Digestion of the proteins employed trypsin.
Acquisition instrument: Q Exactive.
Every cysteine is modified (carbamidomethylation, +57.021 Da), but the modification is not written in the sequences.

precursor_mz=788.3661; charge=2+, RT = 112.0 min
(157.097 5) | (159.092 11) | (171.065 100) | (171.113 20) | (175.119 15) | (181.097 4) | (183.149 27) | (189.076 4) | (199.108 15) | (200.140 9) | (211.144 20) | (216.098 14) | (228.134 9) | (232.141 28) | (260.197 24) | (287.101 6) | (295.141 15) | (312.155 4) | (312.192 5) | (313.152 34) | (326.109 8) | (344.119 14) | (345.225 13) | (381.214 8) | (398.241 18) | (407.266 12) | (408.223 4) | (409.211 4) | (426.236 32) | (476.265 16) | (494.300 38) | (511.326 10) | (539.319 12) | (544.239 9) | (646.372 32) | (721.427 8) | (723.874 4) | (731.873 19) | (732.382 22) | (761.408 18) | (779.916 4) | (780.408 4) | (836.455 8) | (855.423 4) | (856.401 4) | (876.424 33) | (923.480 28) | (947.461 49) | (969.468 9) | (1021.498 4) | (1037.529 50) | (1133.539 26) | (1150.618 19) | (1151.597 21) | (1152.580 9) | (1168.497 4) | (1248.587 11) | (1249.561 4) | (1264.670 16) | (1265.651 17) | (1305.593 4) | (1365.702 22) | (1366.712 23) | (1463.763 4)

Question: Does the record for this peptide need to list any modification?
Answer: None.

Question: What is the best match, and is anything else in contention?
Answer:
1. VGGGGDWADDGLMIGR (99%)

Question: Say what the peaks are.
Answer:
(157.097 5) b2 | (159.092 11) Imm-W | (171.065 100) n/a | (171.113 20) n/a | (175.119 15) y1 | (181.097 4) n/a | (183.149 27) n/a | (189.076 4) n/a | (199.108 15) n/a | (200.140 9) n/a | (211.144 20) n/a | (216.098 14) n/a | (228.134 9) n/a | (232.141 28) y2 | (260.197 24) n/a | (287.101 6) GGGD internal | (295.141 15) n/a | (312.155 4) n/a | (312.192 5) n/a | (313.152 34) n/a | (326.109 8) n/a | (344.119 14) n/a | (345.225 13) y3 | (381.214 8) n/a | (398.241 18) n/a | (407.266 12) n/a | (408.223 4) n/a | (409.211 4) n/a | (426.236 32) n/a | (476.265 16) y4 | (494.300 38) n/a | (511.326 10) n/a | (539.319 12) n/a | (544.239 9) n/a | (646.372 32) y6 | (721.427 8) n/a | (723.874 4) n/a | (731.873 19) n/a | (732.382 22) n/a | (761.408 18) n/a | (779.916 4) n/a | (780.408 4) n/a | (836.455 8) n/a | (855.423 4) n/a | (856.401 4) n/a | (876.424 33) y8 | (923.480 28) n/a | (947.461 49) y9 | (969.468 9) n/a | (1021.498 4) n/a | (1037.529 50) n/a | (1133.539 26) y10 | (1150.618 19) n/a | (1151.597 21) n/a | (1152.580 9) n/a | (1168.497 4) n/a | (1248.587 11) n/a | (1249.561 4) n/a | (1264.670 16) n/a | (1265.651 17) n/a | (1305.593 4) y12 | (1365.702 22) n/a | (1366.712 23) n/a | (1463.763 4) n/a
Another precursor seems to contribute: LPTNINSDNISFLK (2+), giving 211.144: b2; 260.197: y2; 312.192: b3; 407.266: y3; 426.236: b4; 494.300: y4; 539.319: b5; 721.427: y6; 836.455: y7; 855.423: b8; 923.480: y8; 969.468: b9; 1037.529: y9; 1150.618: y10; 1365.702: y12